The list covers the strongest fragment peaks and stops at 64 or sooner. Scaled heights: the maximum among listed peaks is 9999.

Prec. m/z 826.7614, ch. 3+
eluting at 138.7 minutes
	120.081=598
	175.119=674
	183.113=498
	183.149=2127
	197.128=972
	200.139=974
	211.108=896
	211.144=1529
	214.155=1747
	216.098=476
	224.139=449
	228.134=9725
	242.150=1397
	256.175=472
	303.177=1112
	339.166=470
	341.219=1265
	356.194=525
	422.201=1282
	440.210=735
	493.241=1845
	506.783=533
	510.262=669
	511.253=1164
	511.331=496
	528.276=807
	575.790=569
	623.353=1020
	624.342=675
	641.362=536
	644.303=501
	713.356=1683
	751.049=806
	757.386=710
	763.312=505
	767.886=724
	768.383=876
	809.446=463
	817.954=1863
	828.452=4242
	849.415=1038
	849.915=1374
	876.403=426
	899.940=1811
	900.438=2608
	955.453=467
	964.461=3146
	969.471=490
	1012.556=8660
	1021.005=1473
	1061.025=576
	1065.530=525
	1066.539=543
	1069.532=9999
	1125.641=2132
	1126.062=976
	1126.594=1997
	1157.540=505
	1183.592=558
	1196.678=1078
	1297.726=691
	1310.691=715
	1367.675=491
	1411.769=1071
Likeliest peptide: INLPIQ(deam)TYSALNFRETSPEQR, 80% or INLPIQTYSALN(deam)FRETSPEQR, 10%
The site of the modification is ambiguous.
From protein: Desmin (DES, P17661) | Protein positions: 416-436 | Measured neutral mass: 2477.262 Da
Marked peaks for the leading candidate: {"1069.532": "y(18)^2+", "228.134": "b(2)", "964.461": "y(16)^2+", "900.438": "y(15)^2+ isotope", "183.149": "internal LP-CO", "493.241": "y(8)-NH3^2+", "899.940": "y(15)^2+", "713.356": "y(18)^3+", "211.144": "internal LP", "1021.005": "y(17)^2+", "849.915": "y(14)^2+ isotope", "341.219": "b(3)", "303.177": "y(2)", "849.415": "y(14)^2+", "1126.062": "y(19)^2+", "200.139": "a(2)", "211.108": "b(2)-NH3", "768.383": "y(13)^2+ isotope", "751.049": "y(19)^3+", "767.886": "y(13)^2+", "175.119": "y(1)", "120.081": "imm F", "1061.025": "y(18)-NH3^2+", "955.453": "y(16)-H2O^2+"}

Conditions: The sample derives from Homo sapiens. The sample: material: prostate tissue, FFPE radical prostatectomy; extract: whole cell protein extract, FASP digest; method: super-SILAC spike-in, SAX fractionation, Q Exactive. Proteins were cut into peptides with trypsin. The fragmentation method was HCD.